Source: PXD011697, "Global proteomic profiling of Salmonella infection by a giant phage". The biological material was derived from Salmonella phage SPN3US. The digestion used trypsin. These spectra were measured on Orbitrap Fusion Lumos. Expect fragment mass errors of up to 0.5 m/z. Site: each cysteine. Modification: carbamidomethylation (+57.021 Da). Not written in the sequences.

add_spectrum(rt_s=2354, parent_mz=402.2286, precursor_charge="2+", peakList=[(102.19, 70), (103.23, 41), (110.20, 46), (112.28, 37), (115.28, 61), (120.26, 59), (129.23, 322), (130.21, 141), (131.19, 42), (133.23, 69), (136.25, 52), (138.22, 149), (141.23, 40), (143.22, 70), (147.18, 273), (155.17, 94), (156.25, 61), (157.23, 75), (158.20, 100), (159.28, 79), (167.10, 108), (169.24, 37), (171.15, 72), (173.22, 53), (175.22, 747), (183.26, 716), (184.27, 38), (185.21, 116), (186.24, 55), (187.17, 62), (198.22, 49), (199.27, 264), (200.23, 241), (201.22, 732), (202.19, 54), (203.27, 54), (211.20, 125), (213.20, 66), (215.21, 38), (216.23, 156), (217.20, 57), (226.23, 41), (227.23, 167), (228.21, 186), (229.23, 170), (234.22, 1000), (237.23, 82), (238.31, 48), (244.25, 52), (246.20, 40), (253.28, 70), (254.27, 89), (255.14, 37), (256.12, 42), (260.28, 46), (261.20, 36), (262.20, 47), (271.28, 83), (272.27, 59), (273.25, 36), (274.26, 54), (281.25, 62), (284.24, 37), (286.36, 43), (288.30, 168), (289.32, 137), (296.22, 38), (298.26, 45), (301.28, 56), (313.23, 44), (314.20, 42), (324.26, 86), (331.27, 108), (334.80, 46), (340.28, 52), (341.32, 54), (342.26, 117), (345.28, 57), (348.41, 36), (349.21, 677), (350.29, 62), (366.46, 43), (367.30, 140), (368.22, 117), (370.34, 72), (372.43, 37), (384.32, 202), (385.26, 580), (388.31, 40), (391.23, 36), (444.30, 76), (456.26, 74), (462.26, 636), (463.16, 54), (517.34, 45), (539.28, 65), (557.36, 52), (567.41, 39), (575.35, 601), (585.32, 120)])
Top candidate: EVLLDSK [99%]
Mods: none; Error: -1.2 ppm; Bond coverage: 5 of 6
Interpreted peaks:
234.22	y2+
201.22	a2+
349.21	y3+
462.26	y4+
575.35	y5+
129.23	y1-H2O+
147.18	y1+
288.30	y5++
216.23	y2-H2O+
211.20	b2-H2O+
342.26	b3+
324.26	b3-H2O+
444.30	y4-H2O+
350.29	y3+ isotope
463.16	y4+ isotope
557.36	y5-H2O+